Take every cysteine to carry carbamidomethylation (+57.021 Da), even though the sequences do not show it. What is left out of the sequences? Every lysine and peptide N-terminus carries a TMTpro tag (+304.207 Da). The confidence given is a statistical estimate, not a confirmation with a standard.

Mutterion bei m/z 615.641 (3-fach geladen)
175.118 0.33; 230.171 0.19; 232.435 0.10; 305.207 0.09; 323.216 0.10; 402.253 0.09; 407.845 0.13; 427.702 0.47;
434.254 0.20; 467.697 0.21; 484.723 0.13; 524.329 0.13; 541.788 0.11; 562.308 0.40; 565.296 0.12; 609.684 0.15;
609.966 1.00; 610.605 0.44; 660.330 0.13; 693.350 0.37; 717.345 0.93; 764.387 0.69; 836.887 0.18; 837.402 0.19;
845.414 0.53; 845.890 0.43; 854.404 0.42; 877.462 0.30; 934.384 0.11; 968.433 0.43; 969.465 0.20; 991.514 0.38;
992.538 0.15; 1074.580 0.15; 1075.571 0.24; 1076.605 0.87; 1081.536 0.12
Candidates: {"EQMALNHGEEQVR": "99%"}
Formula: C70[13C]7H126N22[15N]2O26S; Bond coverage: 10 of 12; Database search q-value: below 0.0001; Order not shown by the fragments: Q11-V12
Peak identities: 175.118: y1 | 402.253: y3 | 427.702: y7++ | 434.254: b1 | 484.723: y8++ | 562.308: b2 | 609.966: prec-NH3+++ | 660.330: y5 | 693.350: b3 | 717.345: y6 | 764.387: b4 | 854.404: y7 | 877.462: b5 | 968.433: y8 | 991.514: b6 | 1081.536: y9

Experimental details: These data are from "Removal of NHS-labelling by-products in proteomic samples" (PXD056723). The study covers Homo sapiens and Bos taurus. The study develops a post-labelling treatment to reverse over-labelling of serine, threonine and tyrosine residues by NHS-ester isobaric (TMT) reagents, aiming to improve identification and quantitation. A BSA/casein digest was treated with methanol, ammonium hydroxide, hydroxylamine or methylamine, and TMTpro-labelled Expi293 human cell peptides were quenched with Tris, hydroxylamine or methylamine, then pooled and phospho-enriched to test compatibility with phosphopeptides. Conditions of this sample: strain: Expi293; material: cell line tryptic peptides; treatment: Tris quench. For digestion, trypsin was used. How were the spectra acquired? On Orbitrap Ascend, using HCD.